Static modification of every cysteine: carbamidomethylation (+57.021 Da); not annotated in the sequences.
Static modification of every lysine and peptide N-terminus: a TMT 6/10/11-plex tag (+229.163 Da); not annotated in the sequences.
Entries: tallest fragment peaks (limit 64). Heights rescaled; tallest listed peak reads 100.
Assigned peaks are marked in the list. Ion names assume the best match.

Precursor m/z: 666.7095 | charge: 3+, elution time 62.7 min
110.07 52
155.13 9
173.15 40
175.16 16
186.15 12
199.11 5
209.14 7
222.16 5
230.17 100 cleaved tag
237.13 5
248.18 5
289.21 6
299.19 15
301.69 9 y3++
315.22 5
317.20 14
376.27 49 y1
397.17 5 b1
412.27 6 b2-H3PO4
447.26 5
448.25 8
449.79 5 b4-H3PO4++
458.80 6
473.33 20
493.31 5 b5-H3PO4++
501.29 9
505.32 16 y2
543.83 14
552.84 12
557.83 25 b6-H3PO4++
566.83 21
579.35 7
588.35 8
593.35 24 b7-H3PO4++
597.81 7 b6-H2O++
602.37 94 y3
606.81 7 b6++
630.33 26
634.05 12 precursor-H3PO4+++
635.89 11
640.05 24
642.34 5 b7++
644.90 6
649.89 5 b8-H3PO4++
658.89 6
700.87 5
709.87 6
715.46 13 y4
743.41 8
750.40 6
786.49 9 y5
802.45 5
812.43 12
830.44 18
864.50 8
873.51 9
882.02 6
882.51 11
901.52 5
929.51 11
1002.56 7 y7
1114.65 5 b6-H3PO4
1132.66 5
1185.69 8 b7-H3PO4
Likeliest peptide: S(ph)LKESEALPEK
Certainty: 0.95
Molecular formula: C77[13C]12H152N16[15N]3O29P
Source protein: Caveolae-associated protein 1 (CAVIN1, Q6NZI2)
Precursor neutral mass: 1997.107 Da
Residues the ladder does not order: L2-E4, S5-E6

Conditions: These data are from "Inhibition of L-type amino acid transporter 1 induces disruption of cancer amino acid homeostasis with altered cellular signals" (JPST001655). The biological material was derived from Homo sapiens. Tryptic phosphopeptides enriched by Fe(III)-IMAC, TMT 10-plex labeled, mixed, high pH C18 fractionated; nano LC-MS/MS on Q Exactive, MS2-based TMT quantitation. The sample: material: biliary tract cancer cells; strain: KKU-100; time: 15 min; extract: Fe(III)-IMAC phosphopeptide enrichment. Cleaved with trypsin. Spectra were acquired on Q Exactive.